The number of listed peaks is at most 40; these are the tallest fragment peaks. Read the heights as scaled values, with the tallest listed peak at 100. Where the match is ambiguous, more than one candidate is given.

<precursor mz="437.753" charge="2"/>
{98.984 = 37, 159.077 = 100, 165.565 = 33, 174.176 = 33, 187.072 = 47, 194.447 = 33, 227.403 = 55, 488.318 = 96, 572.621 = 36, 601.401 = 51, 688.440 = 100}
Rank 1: DASLSIIR - 0.90
Modified residues: none | Formula: C37H67N11O13 | Monoisotopic mass: 873.4920 Da | From protein: Carbamoyl phosphate synthase large chain (carB, Q04K48) | Precursor neutral mass: 873.491 Da | Residues whose order the peaks leave open: D1-A2, S5-R8
Peak labels:
488.318 y(4)
601.401 y(5)
688.440 y(6)
187.072 b(2)
159.077 a(2)

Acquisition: Organism of origin: Streptococcus pneumoniae D39. Sample details: strain: D39; material: cell lysate; medium: C+Y medium; time: exponential phase (OD600 0.2); extract: GFP-Trap pull-down. The enzyme used for digestion was trypsin. Spectra from Orbitrap Exploris 480.